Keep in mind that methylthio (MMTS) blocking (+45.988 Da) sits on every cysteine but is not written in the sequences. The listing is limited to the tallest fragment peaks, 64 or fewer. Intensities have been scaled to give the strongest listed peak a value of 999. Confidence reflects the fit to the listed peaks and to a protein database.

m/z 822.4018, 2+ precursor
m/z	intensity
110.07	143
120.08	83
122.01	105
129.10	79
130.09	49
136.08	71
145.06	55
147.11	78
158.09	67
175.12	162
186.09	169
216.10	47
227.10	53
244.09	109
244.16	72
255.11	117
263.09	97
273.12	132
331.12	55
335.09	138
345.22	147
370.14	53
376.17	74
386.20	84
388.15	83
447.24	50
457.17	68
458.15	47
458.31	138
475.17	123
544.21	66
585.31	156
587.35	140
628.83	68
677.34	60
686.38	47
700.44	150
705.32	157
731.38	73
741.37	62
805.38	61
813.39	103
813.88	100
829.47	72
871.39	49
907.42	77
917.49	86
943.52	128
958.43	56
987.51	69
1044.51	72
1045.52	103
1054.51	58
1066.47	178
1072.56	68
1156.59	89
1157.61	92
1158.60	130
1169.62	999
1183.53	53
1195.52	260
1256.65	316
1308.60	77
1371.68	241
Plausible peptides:
1. GSQDSPENELELGLR | very high, 99%
PTMs: none
Chemical formula: C67H110N20O28
Mass error: +5.6 ppm
Matched intensity: 57%
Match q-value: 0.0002
Assignments:
- y_1, 175.12
- y_3, 345.22
- y_4, 458.31
- y_5, 587.35
- y_6, 700.44
- y_7, 829.47
- y_8, 943.52
- y_9, 1072.56
- y_10, 1169.62
- y_10++, 585.31
- y_11, 1256.65
- y_11++, 628.83
- y_12, 1371.68
- b_2, 145.06
- b_3, 273.12
- b_4, 388.15
- b_5, 475.17
- y_1-NH3, 158.09
- y_12-H2O++, 677.34
- y_13-H2O++, 741.37
- b_3-H2O, 255.11
- b_4-H2O, 370.14
- b_5-H2O, 457.17
- b_5-NH3, 458.15
- precursor-H2O++, 813.39
- precursor-NH3++, 813.88
- internal SQ, 216.10
- internal PE, 227.10
- internal QD, 244.09
- internal SQD, 331.12

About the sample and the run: Species of origin: Rattus norvegicus. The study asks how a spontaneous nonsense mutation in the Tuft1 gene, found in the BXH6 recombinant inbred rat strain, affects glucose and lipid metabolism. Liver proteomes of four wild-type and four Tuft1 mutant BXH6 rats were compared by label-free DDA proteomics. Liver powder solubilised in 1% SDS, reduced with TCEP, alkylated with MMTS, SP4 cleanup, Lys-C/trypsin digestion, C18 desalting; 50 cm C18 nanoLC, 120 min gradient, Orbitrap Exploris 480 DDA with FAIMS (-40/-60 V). Conditions of this sample: strain: BXH6 recombinant inbred; material: liver; genotype: Tuft1 nonsense mutant. Digestion protease: trypsin. Fragmentation: HCD; instrument: Orbitrap Exploris 480.